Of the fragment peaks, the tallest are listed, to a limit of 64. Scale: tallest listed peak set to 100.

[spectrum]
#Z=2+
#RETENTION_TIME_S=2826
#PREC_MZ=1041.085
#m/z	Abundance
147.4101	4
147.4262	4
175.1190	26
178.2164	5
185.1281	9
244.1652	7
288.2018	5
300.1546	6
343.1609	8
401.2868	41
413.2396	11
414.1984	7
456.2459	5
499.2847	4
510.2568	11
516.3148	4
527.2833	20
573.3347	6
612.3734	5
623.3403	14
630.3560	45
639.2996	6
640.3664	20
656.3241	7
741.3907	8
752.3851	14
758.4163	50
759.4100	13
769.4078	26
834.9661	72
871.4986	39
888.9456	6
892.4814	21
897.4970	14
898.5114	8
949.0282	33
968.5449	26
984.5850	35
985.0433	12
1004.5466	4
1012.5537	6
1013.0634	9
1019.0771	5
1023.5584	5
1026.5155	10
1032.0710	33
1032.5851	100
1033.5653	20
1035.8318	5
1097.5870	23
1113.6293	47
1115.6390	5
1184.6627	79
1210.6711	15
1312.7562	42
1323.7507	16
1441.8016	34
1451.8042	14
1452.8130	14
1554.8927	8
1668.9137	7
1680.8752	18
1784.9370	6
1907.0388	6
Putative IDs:
1. IAIDNLEKAELLQGGDLLR: secure, 99%
PTMs: none
Formula: C91H157N25O30
Precursor neutral mass: 2080.155 Da
Order not fixed by the main ion series: I1-A2
Peaks accounted for:
175.1190  y1
288.2018  y2
401.2868  y3
516.3148  y4
573.3347  y5
630.3560  y6
758.4163  y7
871.4986  y8
984.5850  y9
1113.6293  y10
1184.6627  y11
1312.7562  y12
1441.8016  y13
1554.8927  y14
1668.9137  y15
834.9661  y15^2
892.4814  y16^2
949.0282  y17^2
185.1281  b2
413.2396  b4
527.2833  b5
640.3664  b6
769.4078  b7
897.4970  b8
968.5449  b9
1097.5870  b10
1210.6711  b11
1323.7507  b12
1451.8042  b13
1680.8752  b16
1907.0388  b18
499.2847  y4-NH3
741.3907  y7-NH3
510.2568  b5-NH3
623.3403  b6-NH3
752.3851  b7-NH3
612.3734  a6
1032.0710  p-H2O^2
300.1546  int. AID
343.1609  int. IDN
414.1984  int. AIDN
456.2459  int. IDNL
1452.8130  b13 M+1

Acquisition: Sample conditions: run type: standard. Precursor fragmentation: HCD. Sample: chemically synthesised peptides.